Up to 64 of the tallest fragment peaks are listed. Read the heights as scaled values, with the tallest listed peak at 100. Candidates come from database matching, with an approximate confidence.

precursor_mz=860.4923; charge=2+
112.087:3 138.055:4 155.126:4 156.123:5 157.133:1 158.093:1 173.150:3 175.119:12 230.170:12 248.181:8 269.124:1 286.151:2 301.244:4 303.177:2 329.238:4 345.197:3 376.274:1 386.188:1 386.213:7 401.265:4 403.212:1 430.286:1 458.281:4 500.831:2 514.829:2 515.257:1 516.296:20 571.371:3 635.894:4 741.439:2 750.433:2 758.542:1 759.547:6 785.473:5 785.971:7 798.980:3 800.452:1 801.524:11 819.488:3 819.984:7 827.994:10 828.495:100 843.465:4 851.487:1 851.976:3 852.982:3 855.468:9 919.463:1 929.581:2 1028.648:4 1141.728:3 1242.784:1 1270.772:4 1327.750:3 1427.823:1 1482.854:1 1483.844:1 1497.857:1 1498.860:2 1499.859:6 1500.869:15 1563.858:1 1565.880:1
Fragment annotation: {"175.119": "y1 +R", "303.177": "y2 +Q", "919.463": "y7", "329.238": "b1 +(+229.16)-V", "801.524": "b3 +K(+229.16)D", "929.581": "b4 +Q", "1028.648": "b5 +V", "514.829": "b5^2+", "1141.728": "b6 +I", "571.371": "b6^2+", "1270.772": "b7 +E", "635.894": "b7^2+", "158.093": "y1-NH3", "286.151": "y2-NH3", "386.213": "y3-CH4SO", "515.257": "y4-CH4SO", "855.468": "y7-CH4SO", "1327.750": "y9-CH4SO", "301.244": "a1", "1242.784": "a7", "828.495": "prec-CH4SO^2+", "851.487": "prec-H2O^2+", "851.976": "prec-NH3^2+", "112.087": "immonium R-NH3", "230.170": "tag ion"}
Sequence: (+229.16)-VK(+229.16)DQVIEM(+15.99)QR
Reliability: firm, 99%
Close rivals: n/a
PTMs: a TMT 6/10/11-plex tag on the N-terminus, a TMT 6/10/11-plex tag on K2 and oxidation on M8 | Molecular formula: C68[13C]8H132N18[15N]2O22S | Calculated mass: 1718.9755 Da | Error: -3.2 ppm | Share of listed intensity explained: 57% | Neutral mass: 1718.970 Da | Stretches of unproven order: K2-D3

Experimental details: In terms of species, the sample is from Oreochromis niloticus niloticus. Experimental condition: fraction: 10. The proteins underwent trypsin digestion. The instrument in this experiment was Q Exactive; ions were fragmented by HCD.